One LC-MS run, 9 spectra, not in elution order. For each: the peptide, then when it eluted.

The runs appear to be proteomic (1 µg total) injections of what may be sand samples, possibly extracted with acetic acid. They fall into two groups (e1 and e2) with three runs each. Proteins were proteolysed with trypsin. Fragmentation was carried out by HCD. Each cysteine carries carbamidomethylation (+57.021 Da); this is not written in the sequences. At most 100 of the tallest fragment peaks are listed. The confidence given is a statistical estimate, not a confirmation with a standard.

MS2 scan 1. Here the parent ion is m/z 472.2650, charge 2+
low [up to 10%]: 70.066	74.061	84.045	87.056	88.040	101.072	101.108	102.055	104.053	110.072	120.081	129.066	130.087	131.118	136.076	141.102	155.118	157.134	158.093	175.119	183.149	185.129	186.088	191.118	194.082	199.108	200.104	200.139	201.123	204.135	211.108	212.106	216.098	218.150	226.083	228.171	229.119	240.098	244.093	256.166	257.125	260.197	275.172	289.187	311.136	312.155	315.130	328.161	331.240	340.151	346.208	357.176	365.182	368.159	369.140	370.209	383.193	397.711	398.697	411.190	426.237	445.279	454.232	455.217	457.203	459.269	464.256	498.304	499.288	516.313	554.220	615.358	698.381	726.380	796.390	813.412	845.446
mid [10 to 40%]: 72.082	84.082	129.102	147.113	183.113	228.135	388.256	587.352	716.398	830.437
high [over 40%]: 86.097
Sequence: LNEAQGALK
Confidence: high
Fragment matches:
ion	m/z
y(1)	147.113
y(2)	260.197
y(4)	388.256
y(5)	516.313
y(6)	587.352
y(7)	716.398
y(8)	830.437
b(2)	228.135
b(3)	357.176
y(1)-H2O	129.102
y(1)-NH3	130.087
y(5)-NH3	499.288
y(7)-H2O	698.381
y(8)-NH3	813.412
b(2)-NH3	211.108
b(3)-NH3	340.151
b(4)-NH3	411.190
a(2)	200.139
internal GA	129.066
internal AL-CO	157.134
internal QG-CO	158.093
internal AL	185.129
internal QG	186.088
internal AQ	200.104
internal NE-CO	216.098
internal NE-H2O	226.083
internal NE	244.093
internal AQG	257.125
internal NEA	315.130
internal AQGA	328.161
internal QGAL	370.209
immonium E-H2O	84.045
immonium K-NH3	84.082
immonium L/I	86.097
immonium N	87.056
immonium Q	101.072
immonium K	101.108
immonium E	102.055
Eluted at 13.1 min

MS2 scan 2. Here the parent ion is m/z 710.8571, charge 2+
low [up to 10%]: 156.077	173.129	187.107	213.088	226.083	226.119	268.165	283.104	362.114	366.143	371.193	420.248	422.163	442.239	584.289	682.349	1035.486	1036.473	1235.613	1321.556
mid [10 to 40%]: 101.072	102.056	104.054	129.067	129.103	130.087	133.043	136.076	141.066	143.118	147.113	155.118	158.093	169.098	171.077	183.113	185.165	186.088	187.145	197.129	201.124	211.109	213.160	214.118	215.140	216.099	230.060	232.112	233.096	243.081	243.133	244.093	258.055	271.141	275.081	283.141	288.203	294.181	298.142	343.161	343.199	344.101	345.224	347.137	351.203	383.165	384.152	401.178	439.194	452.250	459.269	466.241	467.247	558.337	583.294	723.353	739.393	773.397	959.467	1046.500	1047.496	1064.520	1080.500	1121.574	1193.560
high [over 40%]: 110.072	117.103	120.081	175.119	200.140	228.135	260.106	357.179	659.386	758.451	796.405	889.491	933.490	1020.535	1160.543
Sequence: ANNTMMVTVNGIR
Confidence: high
Fragment matches:
ion	m/z
y(1)	175.119
y(2)	288.203
y(3)	345.224
y(4)	459.269
y(5)	558.337
y(6)	659.386
y(7)	758.451
y(8)	889.491
y(9)	1020.535
y(10)	1121.574
y(11)	1235.613
b(2)	186.088
b(4)	401.178
y(4)-NH3	442.239
b(3)-NH3	283.104
b(4)-H2O	383.165
b(4)-NH3	384.152
a(2)	158.093
internal VNG	271.141
internal NTM	347.137
immonium M	104.054
Further peaks fit a co-eluting peptide: VCNSYGGVMTGFK (2+), giving y(1) 147.113, b(2) 260.106, y(2) 294.181, y(3) 351.203, y(4) 452.250, y(5) 583.294, y(8) 796.405, y(9) 959.467, y(10) 1046.500, y(11) 1160.543
Eluted at 39.7 min

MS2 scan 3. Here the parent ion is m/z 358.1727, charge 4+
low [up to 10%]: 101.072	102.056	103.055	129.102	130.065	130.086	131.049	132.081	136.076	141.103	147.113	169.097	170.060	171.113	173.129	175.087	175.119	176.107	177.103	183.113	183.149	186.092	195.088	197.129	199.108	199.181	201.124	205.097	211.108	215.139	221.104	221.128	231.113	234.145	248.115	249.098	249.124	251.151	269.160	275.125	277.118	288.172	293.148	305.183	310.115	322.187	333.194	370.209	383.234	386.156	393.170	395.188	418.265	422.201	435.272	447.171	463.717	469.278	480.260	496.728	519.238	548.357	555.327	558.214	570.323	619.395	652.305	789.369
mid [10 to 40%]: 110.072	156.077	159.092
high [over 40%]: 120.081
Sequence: FEVQHHGDFWK
Confidence: high
Fragment matches:
ion	m/z
y(1)	147.113
y(2)	333.194
y(3)	480.260
y(5)	652.305
y(6)	789.369
y(6)²⁺	395.188
y(7)²⁺	463.717
b(2)	277.118
y(1)-H2O	129.102
y(1)-NH3	130.086
y(8)-NH3²⁺	519.238
a(2)	249.124
internal HG	195.088
internal HH	275.125
internal HGD	310.115
internal HHGD	447.171
immonium Q	101.072
immonium E	102.056
immonium H	110.072
immonium F	120.081
immonium W	159.092
Eluted at 31.0 min

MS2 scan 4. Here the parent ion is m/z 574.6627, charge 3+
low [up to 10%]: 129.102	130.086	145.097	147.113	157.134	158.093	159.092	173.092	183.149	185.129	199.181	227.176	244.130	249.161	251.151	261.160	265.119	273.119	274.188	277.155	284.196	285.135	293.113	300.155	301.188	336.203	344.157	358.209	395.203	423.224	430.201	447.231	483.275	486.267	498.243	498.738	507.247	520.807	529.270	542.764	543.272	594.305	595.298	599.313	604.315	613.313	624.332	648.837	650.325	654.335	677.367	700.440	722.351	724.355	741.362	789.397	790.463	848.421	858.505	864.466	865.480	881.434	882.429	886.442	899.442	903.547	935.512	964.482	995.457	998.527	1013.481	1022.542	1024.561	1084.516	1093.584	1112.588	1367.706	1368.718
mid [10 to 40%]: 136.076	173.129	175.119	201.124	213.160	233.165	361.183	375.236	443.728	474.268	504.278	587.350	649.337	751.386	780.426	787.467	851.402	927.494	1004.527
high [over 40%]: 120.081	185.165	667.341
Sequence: VVHFGPNLASLLIADR
Confidence: high
Fragment matches:
ion	m/z
y(1)	175.119
y(3)	361.183
y(4)	474.268
y(5)	587.350
y(6)	700.440
y(7)	787.467
y(8)	858.505
b(3)	336.203
b(4)	483.275
b(7)	751.386
b(8)	864.466
b(9)	935.512
b(10)	1022.542
y(1)-NH3	158.093
y(2)-NH3	273.119
y(3)-NH3	344.157
b(10)-H2O	1004.527
internal IAD	300.155
immonium F	120.081
Further peaks fit a co-eluting peptide: VLAQGIHFSASNAAFLYETVR (4+), giving b(2) 213.160, y(2) 274.188, b(3) 284.196, y(3) 375.236, y(4) 504.278, y(5) 667.341, y(6) 780.426, y(7) 927.494, y(8) 998.527, b(10) 1024.561, b(14) 1367.706
Eluted at 66.8 min

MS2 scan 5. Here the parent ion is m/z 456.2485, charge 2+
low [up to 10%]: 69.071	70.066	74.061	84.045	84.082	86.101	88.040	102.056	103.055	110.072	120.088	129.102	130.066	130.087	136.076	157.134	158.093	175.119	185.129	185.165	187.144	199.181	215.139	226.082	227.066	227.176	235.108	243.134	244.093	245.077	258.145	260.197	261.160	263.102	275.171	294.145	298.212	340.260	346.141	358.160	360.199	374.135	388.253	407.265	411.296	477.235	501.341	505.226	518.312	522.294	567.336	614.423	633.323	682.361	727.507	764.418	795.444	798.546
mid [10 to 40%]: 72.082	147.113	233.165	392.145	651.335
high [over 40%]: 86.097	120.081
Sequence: FIEDFIK
Confidence: high
Fragment matches:
ion	m/z
y(1)	147.113
y(2)	260.197
y(3)	407.265
y(4)	522.294
y(5)	651.335
y(6)	764.418
b(2)	261.160
b(4)	505.226
y(1)-H2O	129.102
y(1)-NH3	130.087
y(5)-H2O	633.323
a(2)	233.165
a(4)	477.235
internal IE-CO	215.139
internal ED-H2O	227.066
internal DF-CO	235.108
internal IE	243.134
internal ED	245.077
internal DF	263.102
internal IED	358.160
internal EDF-H2O	374.135
internal EDF	392.145
immonium E-H2O	84.045
immonium K-NH3	84.082
immonium L/I	86.097
immonium D	88.040
immonium E	102.056
immonium F	120.081
Eluted at 50.1 min

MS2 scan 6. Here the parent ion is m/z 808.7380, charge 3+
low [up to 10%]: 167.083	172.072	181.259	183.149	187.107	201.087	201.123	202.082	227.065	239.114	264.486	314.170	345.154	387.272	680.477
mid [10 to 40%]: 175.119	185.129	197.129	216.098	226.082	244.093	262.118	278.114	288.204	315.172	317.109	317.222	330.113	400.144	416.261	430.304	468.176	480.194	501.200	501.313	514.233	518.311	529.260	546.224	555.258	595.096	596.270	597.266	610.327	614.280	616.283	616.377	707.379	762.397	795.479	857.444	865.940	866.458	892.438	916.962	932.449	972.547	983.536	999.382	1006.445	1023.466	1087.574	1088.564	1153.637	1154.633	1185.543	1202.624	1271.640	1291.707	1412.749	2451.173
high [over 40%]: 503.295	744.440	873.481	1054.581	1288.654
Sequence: LAEMSMFNVLSNDVEQISQLR
Confidence: high
Fragment matches:
ion	m/z
y(1)	175.119
y(2)	288.204
y(3)	416.261
y(4)	503.295
y(5)	616.377
y(6)	744.440
y(7)	873.481
y(8)	972.547
y(9)	1087.574
y(11)	1288.654
b(2)	185.129
b(3)	314.170
b(9)	1023.466
b(5)-H2O	514.233
b(9)-NH3	1006.445
internal SND	317.109
internal SMFN	480.194
Eluted at 95.3 min

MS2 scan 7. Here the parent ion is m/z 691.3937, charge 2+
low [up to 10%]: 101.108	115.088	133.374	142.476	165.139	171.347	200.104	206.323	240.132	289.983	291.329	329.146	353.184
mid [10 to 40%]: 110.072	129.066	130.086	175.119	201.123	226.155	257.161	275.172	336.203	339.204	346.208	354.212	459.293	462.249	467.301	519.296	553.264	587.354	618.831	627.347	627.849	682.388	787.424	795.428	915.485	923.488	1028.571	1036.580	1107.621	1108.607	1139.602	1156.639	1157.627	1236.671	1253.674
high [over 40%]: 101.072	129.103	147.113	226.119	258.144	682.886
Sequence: KPQIQAEQLAQK
Confidence: high
Fragment matches:
ion	m/z
y(1)	147.113
y(2)	275.172
y(3)	346.208
y(4)	459.293
y(5)	587.354
y(7)	787.424
y(8)	915.485
y(9)	1028.571
y(10)	1156.639
y(11)	1253.674
y(11)²⁺	627.347
b(2)	226.155
b(3)	354.212
b(4)	467.301
b(7)	795.428
b(8)	923.488
b(8)²⁺	462.249
b(9)	1036.580
b(10)	1107.621
y(1)-H2O	129.103
y(1)-NH3	130.086
y(2)-H2O	257.161
y(2)-NH3	258.144
y(10)-NH3	1139.602
y(11)-NH3	1236.671
y(11)-NH3²⁺	618.831
b(3)-H2O	336.203
a(1)	101.108
precursor-H2O²⁺	682.388
precursor-NH3²⁺	682.886
internal QA	200.104
internal PQ	226.119
internal QAE	329.146
internal PQI	339.204
immonium Q	101.072
Eluted at 16.7 min

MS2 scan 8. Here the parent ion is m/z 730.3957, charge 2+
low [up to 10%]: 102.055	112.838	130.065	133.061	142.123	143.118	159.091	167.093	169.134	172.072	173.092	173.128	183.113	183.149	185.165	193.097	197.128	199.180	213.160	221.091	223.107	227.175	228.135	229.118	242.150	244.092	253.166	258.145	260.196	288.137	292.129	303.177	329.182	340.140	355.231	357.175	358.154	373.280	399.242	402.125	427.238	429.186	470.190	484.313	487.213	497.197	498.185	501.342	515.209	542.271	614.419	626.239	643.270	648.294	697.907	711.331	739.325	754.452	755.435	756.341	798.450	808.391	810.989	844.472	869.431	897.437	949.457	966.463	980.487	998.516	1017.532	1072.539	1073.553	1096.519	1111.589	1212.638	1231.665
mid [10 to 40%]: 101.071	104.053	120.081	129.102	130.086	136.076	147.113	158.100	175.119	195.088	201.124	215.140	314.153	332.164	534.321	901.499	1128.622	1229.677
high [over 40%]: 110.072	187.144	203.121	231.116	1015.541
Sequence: MVTINGDDLQLLK
Confidence: high
Fragment matches:
ion	m/z
y(1)	147.113
y(2)	260.196
y(3)	373.280
y(4)	501.342
y(5)	614.419
y(7)	844.472
y(8)	901.499
y(9)	1015.541
y(10)	1128.622
y(11)	1229.677
b(2)	231.116
b(3)	332.164
y(1)-H2O	129.102
y(1)-NH3	130.086
y(4)-NH3	484.313
y(9)-NH3	998.516
y(10)-NH3	1111.589
y(11)-NH3	1212.638
b(3)-H2O	314.153
b(4)-H2O	427.238
b(5)-NH3	542.271
a(2)	203.121
internal NG	172.072
internal VT-CO	173.128
internal VT-H2O	183.113
internal TI-CO	187.144
internal TI-H2O	197.128
internal LL-CO	199.180
internal VT	201.124
internal TI	215.140
internal LL	227.175
internal IN	228.135
internal DL	229.118
internal LQ	242.150
internal TIN	329.182
internal LQL	355.231
internal DLQ	357.175
internal NGDD	402.125
immonium Q	101.071
immonium M	104.053
Further peaks fit a co-eluting peptide: HGYALATGGTDNHLLLVDLRPIGVEGAR (4+), giving y(1) 175.119, b(2) 195.088, y(3) 303.177, b(3) 358.154, b(4) 429.186, y(8) 798.450
Eluted at 58.4 min

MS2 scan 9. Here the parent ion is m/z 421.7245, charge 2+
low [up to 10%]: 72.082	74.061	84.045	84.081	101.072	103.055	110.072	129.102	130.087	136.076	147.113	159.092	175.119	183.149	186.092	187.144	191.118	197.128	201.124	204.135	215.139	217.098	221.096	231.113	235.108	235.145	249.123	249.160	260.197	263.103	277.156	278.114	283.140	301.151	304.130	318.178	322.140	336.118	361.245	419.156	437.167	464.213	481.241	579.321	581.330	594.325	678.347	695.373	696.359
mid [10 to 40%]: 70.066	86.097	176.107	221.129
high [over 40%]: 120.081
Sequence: FTLYNGK
Confidence: high
Fragment matches:
ion	m/z
y(1)	147.113
y(2)	204.135
y(3)	318.178
y(4)	481.241
y(5)	594.325
y(6)	695.373
b(2)	249.123
y(1)-H2O	129.102
y(1)-NH3	130.087
y(3)-NH3	301.151
y(4)-NH3	464.213
y(6)-NH3	678.347
b(2)-H2O	231.113
a(2)	221.129
internal TL-CO	187.144
internal TL-H2O	197.128
internal TL	215.139
internal LY-CO	249.160
internal LY	277.156
internal YN	278.114
immonium T	74.061
immonium K-NH3	84.081
immonium L/I	86.097
immonium F	120.081
immonium Y	136.076
Eluted at 28.2 min